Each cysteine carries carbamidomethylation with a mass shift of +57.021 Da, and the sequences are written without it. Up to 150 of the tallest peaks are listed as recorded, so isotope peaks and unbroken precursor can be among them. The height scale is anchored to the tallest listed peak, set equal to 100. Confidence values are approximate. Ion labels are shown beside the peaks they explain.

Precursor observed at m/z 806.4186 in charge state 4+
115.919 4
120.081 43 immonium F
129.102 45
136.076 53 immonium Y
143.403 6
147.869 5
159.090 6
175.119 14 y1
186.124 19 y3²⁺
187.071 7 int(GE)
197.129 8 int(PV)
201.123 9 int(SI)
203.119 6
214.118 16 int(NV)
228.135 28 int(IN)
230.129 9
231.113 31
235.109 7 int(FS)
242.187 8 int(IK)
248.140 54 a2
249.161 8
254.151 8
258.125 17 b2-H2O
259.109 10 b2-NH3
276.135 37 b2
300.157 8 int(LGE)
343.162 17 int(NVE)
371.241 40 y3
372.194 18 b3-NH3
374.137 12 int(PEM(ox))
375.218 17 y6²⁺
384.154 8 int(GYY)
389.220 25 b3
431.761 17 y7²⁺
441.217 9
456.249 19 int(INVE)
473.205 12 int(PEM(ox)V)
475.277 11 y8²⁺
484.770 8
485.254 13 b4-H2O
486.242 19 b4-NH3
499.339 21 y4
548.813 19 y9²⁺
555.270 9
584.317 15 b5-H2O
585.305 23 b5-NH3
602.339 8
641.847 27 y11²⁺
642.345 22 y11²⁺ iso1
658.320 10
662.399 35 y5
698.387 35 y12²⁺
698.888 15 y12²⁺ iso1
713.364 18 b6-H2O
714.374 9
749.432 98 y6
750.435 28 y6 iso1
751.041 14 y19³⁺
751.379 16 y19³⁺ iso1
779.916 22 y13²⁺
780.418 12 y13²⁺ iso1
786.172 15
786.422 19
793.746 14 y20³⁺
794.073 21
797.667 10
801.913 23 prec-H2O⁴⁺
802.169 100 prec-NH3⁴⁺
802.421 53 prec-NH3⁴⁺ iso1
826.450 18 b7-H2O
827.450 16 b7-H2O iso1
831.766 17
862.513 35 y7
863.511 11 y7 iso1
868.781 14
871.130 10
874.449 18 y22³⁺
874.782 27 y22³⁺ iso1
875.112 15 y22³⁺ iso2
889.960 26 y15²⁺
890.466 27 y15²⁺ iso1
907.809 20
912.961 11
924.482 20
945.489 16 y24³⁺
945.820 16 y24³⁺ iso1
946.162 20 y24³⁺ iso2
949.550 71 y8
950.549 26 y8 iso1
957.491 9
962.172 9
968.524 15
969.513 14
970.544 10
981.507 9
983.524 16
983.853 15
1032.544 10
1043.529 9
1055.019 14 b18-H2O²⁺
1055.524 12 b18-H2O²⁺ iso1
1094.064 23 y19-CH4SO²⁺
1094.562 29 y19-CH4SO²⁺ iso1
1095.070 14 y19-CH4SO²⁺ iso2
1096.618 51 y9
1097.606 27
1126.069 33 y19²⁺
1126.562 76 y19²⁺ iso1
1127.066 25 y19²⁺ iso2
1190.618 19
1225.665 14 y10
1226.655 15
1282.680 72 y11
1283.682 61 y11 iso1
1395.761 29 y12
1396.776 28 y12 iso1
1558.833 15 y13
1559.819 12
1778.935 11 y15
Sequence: QFINVEIKPEM(ox)VGYYLGEFSISYKPVR (99%)
Molecular formula: C151H228N34O42S
Precursor error: -0.6 ppm
Bond coverage: 18 of 26
Protein's organism: Toxoplasma gondii
Neutral mass: 3221.645 Da
Order not fixed by the main ion series: Q1-F2, N4-V5, E6-I7, P9-V12, G13-Y14, P25-V26

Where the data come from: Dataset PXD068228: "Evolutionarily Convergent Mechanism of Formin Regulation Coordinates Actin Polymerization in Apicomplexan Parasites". Derived from Toxoplasma gondii ME49. Digested with trypsin. Instrument for these spectra: Orbitrap Eclipse.